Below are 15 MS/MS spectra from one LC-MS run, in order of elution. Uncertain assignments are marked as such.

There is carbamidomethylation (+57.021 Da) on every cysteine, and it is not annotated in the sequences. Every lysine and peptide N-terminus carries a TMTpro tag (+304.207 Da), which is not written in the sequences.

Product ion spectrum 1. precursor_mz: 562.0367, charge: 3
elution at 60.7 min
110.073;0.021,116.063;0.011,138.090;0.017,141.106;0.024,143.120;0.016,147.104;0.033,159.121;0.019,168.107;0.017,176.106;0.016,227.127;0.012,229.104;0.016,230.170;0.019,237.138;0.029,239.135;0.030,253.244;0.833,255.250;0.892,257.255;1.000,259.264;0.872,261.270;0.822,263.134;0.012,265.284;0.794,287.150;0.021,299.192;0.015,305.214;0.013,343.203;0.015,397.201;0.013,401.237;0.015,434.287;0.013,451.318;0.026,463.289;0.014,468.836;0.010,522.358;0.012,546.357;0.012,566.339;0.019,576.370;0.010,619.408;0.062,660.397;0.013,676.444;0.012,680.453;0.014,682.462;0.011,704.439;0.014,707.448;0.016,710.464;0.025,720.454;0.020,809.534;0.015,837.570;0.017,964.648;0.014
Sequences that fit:
- KGAVTPAK, 0.90
Modifications: only the fixed ones
Matched intensity: 3%
Order not shown by the fragments: K1-V4
What each peak is: 451.318 y1, 522.358 y2, 619.408 y3, 720.454 y4, 964.648 b4, 434.287 y1-NH3, 837.570 a3, 305.214 cleaved tag

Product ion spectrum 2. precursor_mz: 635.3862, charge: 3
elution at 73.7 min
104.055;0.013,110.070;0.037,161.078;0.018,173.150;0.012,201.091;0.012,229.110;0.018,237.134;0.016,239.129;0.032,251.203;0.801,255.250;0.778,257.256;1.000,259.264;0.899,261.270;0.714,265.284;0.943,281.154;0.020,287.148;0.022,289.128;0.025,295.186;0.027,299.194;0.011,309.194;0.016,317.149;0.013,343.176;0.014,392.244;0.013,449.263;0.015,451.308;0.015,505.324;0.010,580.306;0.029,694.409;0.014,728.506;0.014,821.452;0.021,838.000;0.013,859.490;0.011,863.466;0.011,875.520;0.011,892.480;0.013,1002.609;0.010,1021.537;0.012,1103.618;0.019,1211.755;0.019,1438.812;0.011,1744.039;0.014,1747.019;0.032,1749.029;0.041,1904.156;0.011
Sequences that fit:
- SGMLQAEKK, 0.90
Modifications: only the fixed ones
Matched intensity: 2%
Order not shown by the fragments: none
What each peak is: 1211.755 y5, 392.244 b1, 449.263 b2, 580.306 b3, 821.452 b5, 892.480 b6, 1021.537 b7, 104.055 imm(M)

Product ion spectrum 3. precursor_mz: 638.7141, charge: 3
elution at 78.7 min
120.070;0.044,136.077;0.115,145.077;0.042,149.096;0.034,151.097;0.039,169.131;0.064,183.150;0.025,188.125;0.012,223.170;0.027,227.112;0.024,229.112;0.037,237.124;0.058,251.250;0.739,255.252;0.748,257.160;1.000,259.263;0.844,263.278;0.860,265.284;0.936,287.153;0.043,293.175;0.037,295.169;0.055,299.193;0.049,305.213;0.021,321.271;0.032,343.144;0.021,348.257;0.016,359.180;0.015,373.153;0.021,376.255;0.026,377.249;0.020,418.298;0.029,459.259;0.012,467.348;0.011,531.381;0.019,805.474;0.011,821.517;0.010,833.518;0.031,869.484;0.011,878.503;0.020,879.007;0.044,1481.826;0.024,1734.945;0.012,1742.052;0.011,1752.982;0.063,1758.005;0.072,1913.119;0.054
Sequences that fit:
- IIYRPVSGGESK, 0.60
What each peak is: 418.298 b1, 531.381 b2, 833.518 b4-NH3, 136.077 imm(Y), 305.213 cleaved tag

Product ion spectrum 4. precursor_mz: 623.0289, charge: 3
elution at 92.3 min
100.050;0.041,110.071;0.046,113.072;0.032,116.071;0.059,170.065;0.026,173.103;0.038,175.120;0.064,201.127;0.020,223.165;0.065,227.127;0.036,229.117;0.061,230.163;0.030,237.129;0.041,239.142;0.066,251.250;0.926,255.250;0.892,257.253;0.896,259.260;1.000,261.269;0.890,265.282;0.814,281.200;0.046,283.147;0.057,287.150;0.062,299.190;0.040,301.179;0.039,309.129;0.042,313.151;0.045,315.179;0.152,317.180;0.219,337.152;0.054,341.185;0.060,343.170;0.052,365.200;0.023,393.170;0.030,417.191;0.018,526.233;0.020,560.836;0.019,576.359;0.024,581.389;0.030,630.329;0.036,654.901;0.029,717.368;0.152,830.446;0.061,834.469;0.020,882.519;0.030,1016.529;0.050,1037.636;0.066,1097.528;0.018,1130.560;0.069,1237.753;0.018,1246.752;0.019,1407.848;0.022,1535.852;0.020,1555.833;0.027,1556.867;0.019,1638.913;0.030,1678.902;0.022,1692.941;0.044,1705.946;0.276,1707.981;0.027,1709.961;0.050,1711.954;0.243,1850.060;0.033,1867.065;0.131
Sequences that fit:
- KNWLSAVNGGGR, 0.90
Modifications: only the fixed ones
Matched intensity: 9%
Order not shown by the fragments: N8-G11
What each peak is: 175.120 y1, 630.329 y7, 717.368 y8, 830.446 y9, 1016.529 y10, 1130.560 y11, 1037.636 b3, 1237.753 b5, 654.901 b6(2+), 1407.848 b7, 1692.941 b11, 1867.065 p

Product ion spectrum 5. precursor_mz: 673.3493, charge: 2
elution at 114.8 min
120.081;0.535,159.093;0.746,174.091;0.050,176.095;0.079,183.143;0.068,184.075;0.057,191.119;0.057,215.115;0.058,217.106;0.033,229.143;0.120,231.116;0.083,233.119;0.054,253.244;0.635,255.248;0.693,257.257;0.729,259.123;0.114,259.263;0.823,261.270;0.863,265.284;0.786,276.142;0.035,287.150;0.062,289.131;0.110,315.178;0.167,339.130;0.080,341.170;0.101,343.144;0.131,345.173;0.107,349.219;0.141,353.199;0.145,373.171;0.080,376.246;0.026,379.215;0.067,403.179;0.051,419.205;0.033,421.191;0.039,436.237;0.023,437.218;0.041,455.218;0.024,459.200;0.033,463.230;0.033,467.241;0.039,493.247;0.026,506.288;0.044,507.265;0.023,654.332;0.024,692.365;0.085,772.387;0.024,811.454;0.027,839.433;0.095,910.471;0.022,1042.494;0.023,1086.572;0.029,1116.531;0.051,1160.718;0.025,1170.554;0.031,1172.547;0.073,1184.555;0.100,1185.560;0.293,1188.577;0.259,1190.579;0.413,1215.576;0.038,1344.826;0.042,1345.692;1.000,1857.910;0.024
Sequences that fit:
- GGSWFAGFGR, 0.99
Modifications: only the fixed ones
Matched intensity: 25%
Order not shown by the fragments: G1-S3, G7-R10
What each peak is: 507.265 y5, 654.332 y6, 506.288 b3, 692.365 b4, 839.433 b5, 910.471 b6, 215.115 y2-NH3, 419.205 y4-NH3, 455.218 y8-H2O(2+), 1345.692 p, 120.081 imm(F), 159.093 imm(W)

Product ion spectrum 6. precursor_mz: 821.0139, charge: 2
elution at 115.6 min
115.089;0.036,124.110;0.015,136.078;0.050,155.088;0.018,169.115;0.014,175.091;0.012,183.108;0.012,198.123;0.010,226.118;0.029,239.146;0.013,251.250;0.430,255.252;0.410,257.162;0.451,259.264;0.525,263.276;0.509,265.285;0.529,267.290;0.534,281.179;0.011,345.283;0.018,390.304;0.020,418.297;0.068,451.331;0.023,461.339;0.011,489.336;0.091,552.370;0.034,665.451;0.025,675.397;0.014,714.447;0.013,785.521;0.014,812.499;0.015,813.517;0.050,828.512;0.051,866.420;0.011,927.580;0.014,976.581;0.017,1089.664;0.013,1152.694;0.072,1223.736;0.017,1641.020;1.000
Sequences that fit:
- LAPQVYLTK, 0.90
Modifications: only the fixed ones
Matched intensity: 30%
Order not shown by the fragments: P3-Q4, T8-K9
What each peak is: 552.370 y2, 665.451 y3, 828.512 y4, 927.580 y5, 1152.694 y7, 1223.736 y8, 418.297 b1, 489.336 b2, 714.447 b4, 813.517 b5, 976.581 b6, 1089.664 b7, 390.304 a1, 461.339 a2, 785.521 a5, 812.499 p-NH3(2+), 1641.020 p, 136.078 imm(Y)

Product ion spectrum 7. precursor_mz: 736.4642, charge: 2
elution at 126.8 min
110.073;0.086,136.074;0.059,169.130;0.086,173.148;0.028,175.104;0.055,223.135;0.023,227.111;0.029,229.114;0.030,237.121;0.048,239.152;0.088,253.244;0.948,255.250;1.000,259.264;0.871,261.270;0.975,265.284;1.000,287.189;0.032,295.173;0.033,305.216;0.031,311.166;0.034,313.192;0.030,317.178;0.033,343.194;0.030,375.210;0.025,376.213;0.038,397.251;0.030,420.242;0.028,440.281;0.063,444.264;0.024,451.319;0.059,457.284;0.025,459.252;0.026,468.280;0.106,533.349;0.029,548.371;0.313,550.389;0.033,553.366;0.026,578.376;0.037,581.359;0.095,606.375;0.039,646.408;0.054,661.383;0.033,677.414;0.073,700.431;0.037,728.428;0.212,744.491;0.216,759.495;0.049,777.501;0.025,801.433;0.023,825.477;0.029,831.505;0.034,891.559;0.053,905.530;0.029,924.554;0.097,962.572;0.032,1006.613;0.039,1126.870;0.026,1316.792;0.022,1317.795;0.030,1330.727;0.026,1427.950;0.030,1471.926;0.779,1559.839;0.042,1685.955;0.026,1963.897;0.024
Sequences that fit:
- YLFPVPK, 0.99
Modifications: only the fixed ones
Matched intensity: 16%
Order not shown by the fragments: none
What each peak is: 451.319 y1, 548.371 y2, 744.491 y4, 891.559 y5, 468.280 b1, 581.359 b2, 728.428 b3, 825.477 b4, 924.554 b5, 440.281 a1, 553.366 a2, 700.431 a3, 136.074 imm(Y), 305.216 cleaved tag

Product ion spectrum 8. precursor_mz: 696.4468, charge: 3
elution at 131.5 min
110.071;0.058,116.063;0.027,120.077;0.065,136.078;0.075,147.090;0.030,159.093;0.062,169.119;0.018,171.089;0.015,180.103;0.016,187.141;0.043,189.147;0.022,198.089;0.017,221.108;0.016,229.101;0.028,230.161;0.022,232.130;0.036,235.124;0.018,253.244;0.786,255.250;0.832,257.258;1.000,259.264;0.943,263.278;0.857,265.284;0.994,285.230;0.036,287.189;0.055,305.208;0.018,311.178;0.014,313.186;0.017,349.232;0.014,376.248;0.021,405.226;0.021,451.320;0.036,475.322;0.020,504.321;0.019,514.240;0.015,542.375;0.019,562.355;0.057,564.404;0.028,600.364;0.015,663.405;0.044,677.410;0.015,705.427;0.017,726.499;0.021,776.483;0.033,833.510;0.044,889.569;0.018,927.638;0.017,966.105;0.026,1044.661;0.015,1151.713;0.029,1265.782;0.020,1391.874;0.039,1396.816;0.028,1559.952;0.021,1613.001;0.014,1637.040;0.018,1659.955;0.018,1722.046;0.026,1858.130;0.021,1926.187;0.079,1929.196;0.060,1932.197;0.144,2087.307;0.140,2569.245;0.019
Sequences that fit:
- AVSTLIDSLKK, 0.90
Modifications: only the fixed ones
Matched intensity: 4%
Order not shown by the fragments: S8-K10
What each peak is: 451.320 y1, 542.375 y4(2+), 1613.001 y9, 376.248 b1, 475.322 b2, 562.355 b3, 663.405 b4, 776.483 b5, 889.569 b6, 1637.040 b10

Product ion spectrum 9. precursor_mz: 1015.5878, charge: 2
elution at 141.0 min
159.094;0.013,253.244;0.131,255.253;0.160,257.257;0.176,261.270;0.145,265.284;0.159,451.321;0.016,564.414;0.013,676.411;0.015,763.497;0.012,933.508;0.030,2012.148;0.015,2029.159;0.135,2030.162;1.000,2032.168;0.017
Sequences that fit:
- ILGSCTSLMQAIK, 0.90
Modifications: only the fixed ones
Matched intensity: 51%
Order not shown by the fragments: I1-M9, Q10-A11
What each peak is: 451.321 y1, 564.414 y2, 763.497 y4, 2030.162 p

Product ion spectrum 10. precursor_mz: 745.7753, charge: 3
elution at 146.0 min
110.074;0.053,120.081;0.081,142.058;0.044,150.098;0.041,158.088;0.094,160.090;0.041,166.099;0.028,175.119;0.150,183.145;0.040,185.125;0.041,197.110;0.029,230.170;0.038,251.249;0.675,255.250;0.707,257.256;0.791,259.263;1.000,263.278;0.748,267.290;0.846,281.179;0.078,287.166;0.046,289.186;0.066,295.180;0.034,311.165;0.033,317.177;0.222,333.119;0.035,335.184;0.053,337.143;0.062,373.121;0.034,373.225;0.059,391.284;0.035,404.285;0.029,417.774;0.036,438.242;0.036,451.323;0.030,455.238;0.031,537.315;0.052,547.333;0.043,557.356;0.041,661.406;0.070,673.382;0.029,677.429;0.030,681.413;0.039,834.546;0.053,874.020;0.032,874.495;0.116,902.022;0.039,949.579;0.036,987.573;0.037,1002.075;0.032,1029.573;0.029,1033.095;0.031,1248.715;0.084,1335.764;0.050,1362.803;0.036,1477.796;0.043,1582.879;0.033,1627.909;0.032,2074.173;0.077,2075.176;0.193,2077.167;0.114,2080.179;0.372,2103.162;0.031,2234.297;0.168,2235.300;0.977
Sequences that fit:
- QGGLVDLLWDGGLKR, 0.90
Modifications: only the fixed ones
Matched intensity: 17%
Order not shown by the fragments: G2-D6, L8-W9, G11-K14
What each peak is: 175.119 y1, 834.546 y5, 417.774 y5(2+), 949.579 y6, 1248.715 y8, 681.413 y9(2+), 902.022 y14(2+), 874.495 b6, 987.573 b7, 2235.300 p

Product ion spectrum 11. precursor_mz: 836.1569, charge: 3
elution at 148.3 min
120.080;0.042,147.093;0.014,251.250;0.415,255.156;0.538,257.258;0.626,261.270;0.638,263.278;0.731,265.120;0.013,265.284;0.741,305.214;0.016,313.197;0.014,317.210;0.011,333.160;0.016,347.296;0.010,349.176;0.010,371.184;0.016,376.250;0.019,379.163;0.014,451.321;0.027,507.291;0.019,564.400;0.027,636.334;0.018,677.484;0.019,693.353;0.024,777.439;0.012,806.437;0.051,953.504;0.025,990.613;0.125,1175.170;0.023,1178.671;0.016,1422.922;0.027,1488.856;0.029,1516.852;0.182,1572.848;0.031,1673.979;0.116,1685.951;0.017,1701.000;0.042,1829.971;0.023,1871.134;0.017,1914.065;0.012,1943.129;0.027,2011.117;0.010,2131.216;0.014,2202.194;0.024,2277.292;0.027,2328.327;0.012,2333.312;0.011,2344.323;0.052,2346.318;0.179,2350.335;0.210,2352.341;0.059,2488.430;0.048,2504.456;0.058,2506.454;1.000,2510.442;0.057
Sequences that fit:
- AMEGIFMKPSELLK, 0.90
Modifications: only the fixed ones
Matched intensity: 27%
Order not shown by the fragments: P9-E11
What each peak is: 451.321 y1, 564.400 y2, 677.484 y3, 990.613 y6, 1422.922 y7, 1701.000 y9, 1871.134 y11, 2131.216 y13, 376.250 b1, 507.291 b2, 636.334 b3, 693.353 b4, 806.437 b5, 953.504 b6, 1516.852 b8, 1829.971 b11, 1488.856 a8, 2506.454 p, 120.080 imm(F), 305.214 cleaved tag

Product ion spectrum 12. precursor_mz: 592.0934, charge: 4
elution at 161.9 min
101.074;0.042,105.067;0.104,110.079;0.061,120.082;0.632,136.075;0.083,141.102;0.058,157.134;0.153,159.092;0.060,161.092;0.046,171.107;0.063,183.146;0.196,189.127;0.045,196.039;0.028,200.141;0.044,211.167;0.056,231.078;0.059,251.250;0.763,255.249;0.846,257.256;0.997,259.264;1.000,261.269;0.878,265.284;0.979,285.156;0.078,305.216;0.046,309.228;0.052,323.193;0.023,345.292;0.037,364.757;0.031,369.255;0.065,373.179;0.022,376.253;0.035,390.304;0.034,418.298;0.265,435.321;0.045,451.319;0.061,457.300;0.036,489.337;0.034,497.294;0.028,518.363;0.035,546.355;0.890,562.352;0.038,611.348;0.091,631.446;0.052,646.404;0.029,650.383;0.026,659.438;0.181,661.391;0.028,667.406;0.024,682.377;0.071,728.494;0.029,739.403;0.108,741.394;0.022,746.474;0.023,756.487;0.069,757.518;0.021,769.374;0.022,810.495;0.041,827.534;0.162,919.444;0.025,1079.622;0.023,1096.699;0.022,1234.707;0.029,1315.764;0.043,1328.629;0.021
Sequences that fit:
- LQPIALSCVLNIGACK, 0.98
Modifications: only the fixed ones
Matched intensity: 19%
Order not shown by the fragments: P3-I4, L6-V9, L10-I12
What each peak is: 451.319 y1, 611.348 y2, 682.377 y3, 739.403 y4, 1079.622 y7, 418.298 b1, 546.355 b2, 756.487 b4, 827.534 b5, 810.495 b5-NH3, 390.304 a1, 518.363 a2, 728.494 a4, 305.216 cleaved tag

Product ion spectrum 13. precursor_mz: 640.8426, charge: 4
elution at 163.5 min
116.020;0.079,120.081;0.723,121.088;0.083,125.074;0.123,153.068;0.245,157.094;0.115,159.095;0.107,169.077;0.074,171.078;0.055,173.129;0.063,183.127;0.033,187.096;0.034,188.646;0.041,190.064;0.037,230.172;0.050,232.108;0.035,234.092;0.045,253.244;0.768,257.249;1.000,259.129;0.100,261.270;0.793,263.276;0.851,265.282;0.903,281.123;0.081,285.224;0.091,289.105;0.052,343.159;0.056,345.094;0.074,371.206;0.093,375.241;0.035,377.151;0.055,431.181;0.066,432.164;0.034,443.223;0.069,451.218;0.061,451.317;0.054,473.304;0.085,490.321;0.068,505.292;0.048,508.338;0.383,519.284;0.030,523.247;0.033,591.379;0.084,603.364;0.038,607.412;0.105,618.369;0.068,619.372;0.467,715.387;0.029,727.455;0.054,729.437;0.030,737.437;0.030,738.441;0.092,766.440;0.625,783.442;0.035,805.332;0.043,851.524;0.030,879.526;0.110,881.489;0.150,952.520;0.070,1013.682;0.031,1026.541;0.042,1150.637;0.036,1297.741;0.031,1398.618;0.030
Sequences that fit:
- VQSNCSLSPIQYLAEDK, 0.90
Modifications: only the fixed ones
Matched intensity: 13%
Order not shown by the fragments: V1-S3, N4-Y12, A14-D16
What each peak is: 451.317 y1, 766.440 y4, 879.526 y5, 619.372 b3, 591.379 a3
Probable co-eluting peptide: VSQFLVDGVCTVANCVGK, charge 4, m/z 641.10; its peaks: 508.338 y2, 607.412 y3, 881.489 y5, 952.520 y6, 1150.637 b8

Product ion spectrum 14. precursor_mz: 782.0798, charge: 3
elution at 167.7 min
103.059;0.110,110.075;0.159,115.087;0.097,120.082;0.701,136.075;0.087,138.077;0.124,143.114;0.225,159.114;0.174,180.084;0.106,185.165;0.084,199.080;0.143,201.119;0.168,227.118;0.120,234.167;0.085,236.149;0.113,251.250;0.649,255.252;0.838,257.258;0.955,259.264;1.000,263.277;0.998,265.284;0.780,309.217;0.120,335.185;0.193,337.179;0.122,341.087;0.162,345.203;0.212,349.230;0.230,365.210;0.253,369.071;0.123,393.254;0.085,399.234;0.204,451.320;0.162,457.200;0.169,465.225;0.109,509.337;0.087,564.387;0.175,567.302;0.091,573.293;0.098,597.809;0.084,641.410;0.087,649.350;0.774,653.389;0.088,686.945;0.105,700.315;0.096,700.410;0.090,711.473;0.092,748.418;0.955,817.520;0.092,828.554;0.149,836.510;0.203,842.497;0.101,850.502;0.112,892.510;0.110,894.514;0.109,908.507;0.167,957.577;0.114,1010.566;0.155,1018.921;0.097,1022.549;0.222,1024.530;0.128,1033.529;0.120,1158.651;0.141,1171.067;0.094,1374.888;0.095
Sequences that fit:
- ESGAVFEAGGLNCVLTFIR, 0.90
Modifications: only the fixed ones
Matched intensity: 20%
Order not shown by the fragments: E1-A4, F6-E7, A8-L11, C13-R19
What each peak is: 908.507 y7, 1022.549 y8, 649.350 b4, 748.418 b5, 1024.530 b7, 120.082 imm(F)

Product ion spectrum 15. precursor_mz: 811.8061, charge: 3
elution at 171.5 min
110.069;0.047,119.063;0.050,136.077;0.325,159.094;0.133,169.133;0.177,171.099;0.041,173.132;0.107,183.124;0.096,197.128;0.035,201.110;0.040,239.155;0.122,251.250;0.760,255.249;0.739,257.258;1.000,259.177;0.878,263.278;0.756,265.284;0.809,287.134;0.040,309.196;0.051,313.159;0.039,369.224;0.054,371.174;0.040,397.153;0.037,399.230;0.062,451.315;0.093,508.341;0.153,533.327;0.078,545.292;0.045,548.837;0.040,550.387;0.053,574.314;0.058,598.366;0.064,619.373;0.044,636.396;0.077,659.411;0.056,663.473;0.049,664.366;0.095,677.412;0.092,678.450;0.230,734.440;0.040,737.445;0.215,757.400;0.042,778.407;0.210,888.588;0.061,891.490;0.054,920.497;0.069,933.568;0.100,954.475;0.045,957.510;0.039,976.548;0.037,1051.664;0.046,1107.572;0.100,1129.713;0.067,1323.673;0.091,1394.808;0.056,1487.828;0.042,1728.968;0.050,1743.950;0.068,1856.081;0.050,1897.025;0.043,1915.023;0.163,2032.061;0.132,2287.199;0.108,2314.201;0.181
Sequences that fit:
- LFLPLYVYSLENPEK, 0.90
Modifications: only the fixed ones
Matched intensity: 10%
Order not shown by the fragments: L1-L3, P4-L5, V7-L10, E11-N12, P13-E14
What each peak is: 451.315 y1, 677.412 y3, 920.497 y5, 678.450 b3, 888.588 b5, 1051.664 b6, 659.411 y3-H2O, 136.077 imm(Y)
Probable co-eluting peptide: IDMNLTDLLGELQRDPWPVTQGK, charge 4, m/z 812.70; its peaks: 508.341 y2, 533.327 b2, 636.396 y3, 664.366 b3, 737.445 y4, 778.407 b4, 891.490 b5, 933.568 y6, 1107.572 b7, 1487.828 y10, 1728.968 y12, 1915.023 y14, 2032.061 b15

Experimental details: Source species: Cricetulus griseus. Sample details: run type: fraction series; strain: CHO-K1 GS; material: cells; extract: tryptic peptides, high pH reversed-phase fraction; fraction: fraction 4. Protease used: trypsin. The instrument was timsTOF Pro.